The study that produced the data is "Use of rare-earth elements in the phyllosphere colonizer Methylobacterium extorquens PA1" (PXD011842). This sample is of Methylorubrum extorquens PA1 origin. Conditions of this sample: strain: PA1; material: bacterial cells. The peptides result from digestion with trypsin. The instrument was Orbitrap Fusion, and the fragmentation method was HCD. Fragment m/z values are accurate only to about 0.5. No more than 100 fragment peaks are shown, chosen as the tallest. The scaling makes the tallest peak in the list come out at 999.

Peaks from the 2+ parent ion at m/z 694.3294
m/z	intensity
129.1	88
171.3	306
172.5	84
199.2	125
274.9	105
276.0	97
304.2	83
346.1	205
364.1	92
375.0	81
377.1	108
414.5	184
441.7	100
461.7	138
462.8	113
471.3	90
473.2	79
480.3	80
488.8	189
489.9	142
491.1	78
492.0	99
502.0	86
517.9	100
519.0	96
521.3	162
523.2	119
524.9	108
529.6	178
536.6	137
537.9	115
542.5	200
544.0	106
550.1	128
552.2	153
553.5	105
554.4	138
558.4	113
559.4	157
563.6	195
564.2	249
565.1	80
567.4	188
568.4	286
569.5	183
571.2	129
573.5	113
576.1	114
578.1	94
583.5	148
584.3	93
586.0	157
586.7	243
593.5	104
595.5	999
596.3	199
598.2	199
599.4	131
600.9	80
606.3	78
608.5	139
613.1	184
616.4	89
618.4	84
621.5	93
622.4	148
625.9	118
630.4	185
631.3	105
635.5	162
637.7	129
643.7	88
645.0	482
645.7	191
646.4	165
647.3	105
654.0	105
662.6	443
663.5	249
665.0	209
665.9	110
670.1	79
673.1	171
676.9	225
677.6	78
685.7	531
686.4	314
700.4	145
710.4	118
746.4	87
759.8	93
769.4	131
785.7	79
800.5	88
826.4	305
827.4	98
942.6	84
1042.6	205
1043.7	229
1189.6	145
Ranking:
1. VVM[+15.9949]TDGSDYKTR, probability 99%
Elemental formula: C57H94N16O22S
Calculated monoisotopic mass: 1386.6449 Da
Error: -0.5 ppm
Backbone bonds with an ion: 6 of 11
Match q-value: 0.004
From protein: 50S ribosomal protein L31 (rpmE, A0A1S1P7M3)
Residues: 22-33
Organism: Methylorubrum extorquens
Fragment matches: 171.3: a2, 199.2: b2, 346.1: b3, 567.4: y4, 595.5: y10^2+, 645.0: y11^2+, 685.7: p-H2O^2+, 769.4: y6, 826.4: y7, 827.4: y7 isotope, 1042.6: y9, 1189.6: y10